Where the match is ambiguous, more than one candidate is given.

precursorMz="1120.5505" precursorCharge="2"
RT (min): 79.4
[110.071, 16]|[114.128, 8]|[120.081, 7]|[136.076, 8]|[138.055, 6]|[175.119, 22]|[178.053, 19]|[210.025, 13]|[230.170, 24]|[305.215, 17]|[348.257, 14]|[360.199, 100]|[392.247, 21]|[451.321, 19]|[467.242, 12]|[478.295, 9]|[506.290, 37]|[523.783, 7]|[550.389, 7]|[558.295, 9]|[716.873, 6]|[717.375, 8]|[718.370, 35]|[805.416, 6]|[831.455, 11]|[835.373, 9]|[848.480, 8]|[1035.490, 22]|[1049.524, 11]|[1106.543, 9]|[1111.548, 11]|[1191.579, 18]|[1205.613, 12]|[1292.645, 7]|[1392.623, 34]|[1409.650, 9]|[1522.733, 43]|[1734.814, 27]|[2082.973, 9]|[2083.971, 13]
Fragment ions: 360.20 y3; 1522.73 y13; 506.29 b2; 718.37 b4; 1392.62 y12-NH3; 1734.81 y15; 175.12 y1; 1035.49 y9; 392.25 b1; 1191.58 y11; 305.22 tag ion; 1205.61 b8; 831.46 b5; 1111.55 precursor-H2O^2; 1049.52 b6; 835.37 y7; 1106.54 b7; 1409.65 y12; 478.30 a2; 1292.65 b9
Best match: (+304.21)-SNPDLW(+31.99)GVSLC(+57.02)TVDGQR, probability 0.90
Molecular formula: C88[13C]7H151N25[15N]2O33S
Intensity explained: 68%
Cleavages seen: 11 of 16
Protein match: Glutaminase liver isoform, mitochondrial (Gls2, Q571F8)
Neutral mass: 2239.086 Da
Order not shown by the fragments: P3-D4, C11-D14, G15-Q16

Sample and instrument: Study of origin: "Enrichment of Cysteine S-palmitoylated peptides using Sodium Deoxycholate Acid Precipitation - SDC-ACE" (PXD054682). The study covers Acyrthosiphon pisum and Mus musculus. The sample: material: tissue membrane protein fraction (pooled TMT mix of six tissues); tmt channels: kidney, heart, brain, liver, brown adipose tissue, white adipose tissue (2 replicates each), tissue mixture; extract: SDC-ACE enriched de-palmitoylated peptides; method: TMTpro labelling, high pH RP fractionation, Orbitrap Exploris 480, HCD; fraction: high pH fraction 05. Enzyme used for proteolysis: trypsin. Fragmentation type: HCD.